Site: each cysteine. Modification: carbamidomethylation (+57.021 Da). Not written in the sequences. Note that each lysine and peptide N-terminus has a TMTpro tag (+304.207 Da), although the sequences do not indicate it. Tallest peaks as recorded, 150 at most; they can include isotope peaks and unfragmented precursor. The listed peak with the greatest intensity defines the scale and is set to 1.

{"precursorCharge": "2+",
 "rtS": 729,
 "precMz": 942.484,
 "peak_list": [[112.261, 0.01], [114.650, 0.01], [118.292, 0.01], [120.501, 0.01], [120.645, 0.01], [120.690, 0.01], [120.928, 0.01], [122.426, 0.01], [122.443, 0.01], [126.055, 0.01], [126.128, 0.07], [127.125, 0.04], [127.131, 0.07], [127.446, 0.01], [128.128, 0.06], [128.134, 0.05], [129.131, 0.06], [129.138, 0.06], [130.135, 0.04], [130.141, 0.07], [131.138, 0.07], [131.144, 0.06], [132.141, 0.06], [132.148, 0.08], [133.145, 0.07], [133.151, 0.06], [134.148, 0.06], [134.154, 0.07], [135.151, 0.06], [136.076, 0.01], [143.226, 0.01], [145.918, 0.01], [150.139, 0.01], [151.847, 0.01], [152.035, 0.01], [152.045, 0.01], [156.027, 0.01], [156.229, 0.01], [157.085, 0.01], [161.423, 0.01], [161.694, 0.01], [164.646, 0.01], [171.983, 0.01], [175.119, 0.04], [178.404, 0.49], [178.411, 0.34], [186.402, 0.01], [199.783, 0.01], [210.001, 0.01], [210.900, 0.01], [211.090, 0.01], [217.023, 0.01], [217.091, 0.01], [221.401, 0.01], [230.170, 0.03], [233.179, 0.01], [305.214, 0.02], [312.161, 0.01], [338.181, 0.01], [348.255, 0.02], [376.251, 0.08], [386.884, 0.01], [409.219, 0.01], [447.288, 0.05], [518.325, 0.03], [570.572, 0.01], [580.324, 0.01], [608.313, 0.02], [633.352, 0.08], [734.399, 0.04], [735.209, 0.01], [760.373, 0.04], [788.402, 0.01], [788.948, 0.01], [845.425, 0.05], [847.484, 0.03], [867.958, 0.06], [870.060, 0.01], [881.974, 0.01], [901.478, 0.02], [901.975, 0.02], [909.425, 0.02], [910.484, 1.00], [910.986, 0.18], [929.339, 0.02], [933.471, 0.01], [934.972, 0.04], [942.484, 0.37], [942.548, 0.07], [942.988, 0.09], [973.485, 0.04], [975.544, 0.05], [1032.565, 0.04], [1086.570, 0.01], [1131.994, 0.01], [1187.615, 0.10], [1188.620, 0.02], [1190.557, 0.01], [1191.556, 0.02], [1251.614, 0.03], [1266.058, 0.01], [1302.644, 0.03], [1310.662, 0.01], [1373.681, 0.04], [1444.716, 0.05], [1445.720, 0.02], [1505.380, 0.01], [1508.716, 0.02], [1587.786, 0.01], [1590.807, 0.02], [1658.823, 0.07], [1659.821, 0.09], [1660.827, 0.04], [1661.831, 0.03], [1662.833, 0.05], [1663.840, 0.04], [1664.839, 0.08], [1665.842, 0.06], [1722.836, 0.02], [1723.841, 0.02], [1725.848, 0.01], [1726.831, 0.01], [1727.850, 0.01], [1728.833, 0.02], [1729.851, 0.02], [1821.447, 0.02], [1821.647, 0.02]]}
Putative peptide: AAADTLQGPM(+15.99)QAAYR - 99%
Modifications: oxidation on M10 | Molecular formula: C74[13C]7H131N21[15N]2O26S | Theoretical neutral mass: 1882.9532 Da | Cleavages seen: 12 of 14 | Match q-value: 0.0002 | Organism: Homo sapiens | Precursor neutral mass: 1882.953 Da
Interpreted peaks: y1 +R = 175.119, y2 +Y = 338.181, y3 +A = 409.219, y5 +QA = 608.313, y8 +GPM(+15.99) = 909.425, y11 +TLQ = 1251.614, y14 +AAD = 1508.716, b1 +A = 376.251, b2 +A = 447.288, b3 +A = 518.325, b4 +D = 633.352, b5 +T = 734.399, b6 +L = 847.484, b7 +Q = 975.544, b8 +G = 1032.565, y7-CH4SO = 788.402, y8-CH4SO = 845.425, y9-CH4SO = 973.485, y10-CH4SO = 1086.570, y11-CH4SO = 1187.615, y12-CH4SO = 1302.644, y13-CH4SO = 1373.681, y14-CH4SO = 1444.716, a1 = 348.255, p-CH4SO^2 = 910.484, p-H2O^2 = 933.471, p^2 = 942.484, imm(Y) = 136.076, tag ion = 305.214, reporter ion = 126.128, reporter ion = 127.125, reporter ion = 127.131, reporter ion = 128.128, reporter ion = 128.134, reporter ion = 129.131, reporter ion = 129.138, reporter ion = 130.135, reporter ion = 130.141, reporter ion = 131.138, reporter ion = 131.144, reporter ion = 132.141, reporter ion = 132.148, reporter ion = 133.145, reporter ion = 133.151, reporter ion = 134.148, reporter ion = 134.154, reporter ion = 135.151, p-CH4SO^2 M+1 = 910.986, p^2 M+1 = 942.988, y11-CH4SO M+1 = 1188.620, y14-CH4SO M+1 = 1445.720

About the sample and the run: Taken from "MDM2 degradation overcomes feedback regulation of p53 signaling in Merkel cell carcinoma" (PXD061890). Biological source: Homo sapiens. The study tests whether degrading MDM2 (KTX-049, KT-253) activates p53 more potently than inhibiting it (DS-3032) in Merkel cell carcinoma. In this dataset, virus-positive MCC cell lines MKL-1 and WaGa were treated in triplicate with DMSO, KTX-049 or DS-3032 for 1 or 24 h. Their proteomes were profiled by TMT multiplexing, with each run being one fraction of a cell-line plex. The digesting enzyme was trypsin. Which instrument and fragmentation? Orbitrap Fusion Lumos and HCD.